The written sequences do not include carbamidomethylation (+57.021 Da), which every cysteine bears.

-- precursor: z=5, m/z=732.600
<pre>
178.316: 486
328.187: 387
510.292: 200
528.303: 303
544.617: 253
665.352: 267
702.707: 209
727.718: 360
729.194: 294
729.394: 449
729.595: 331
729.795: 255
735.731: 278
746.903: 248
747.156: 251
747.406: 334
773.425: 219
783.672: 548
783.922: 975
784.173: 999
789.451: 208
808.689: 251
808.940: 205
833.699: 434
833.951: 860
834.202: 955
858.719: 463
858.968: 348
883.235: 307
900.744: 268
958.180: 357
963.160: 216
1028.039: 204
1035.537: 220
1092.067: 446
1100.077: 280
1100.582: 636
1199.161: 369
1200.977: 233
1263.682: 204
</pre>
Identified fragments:
ion	m/z
b3	328.187
b5-H2O	510.292
b5	528.303
z14³⁺	544.617
y18³⁺	702.707
parent-NH3⁵⁺	729.194
parent-NH3⁵⁺ M+1	729.394
parent-NH3⁵⁺ M+2	729.595
parent-NH3⁵⁺ M+3	729.795
y19³⁺	735.731
y20³⁺	773.425
c7	789.451
c21²⁺	1199.161
Proposed peptide: DLVTVFPEVVNQIVPFTLRPDESKPHGIDIQR
Conf.: 90%
Theoretical neutral mass: 3657.9519 Da | Matched intensity: 25% | Bonds covered: 8 of 31 | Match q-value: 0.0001 | Neutral mass: 3657.964 Da

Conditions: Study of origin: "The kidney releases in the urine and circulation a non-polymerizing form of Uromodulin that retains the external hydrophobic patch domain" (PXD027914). Experimental condition: organism: Homo sapiens; method: Orbitrap Fusion Lumos, trypsin digest, EThcD. Protein digestion was performed with trypsin. Fragmentation type: EThcD.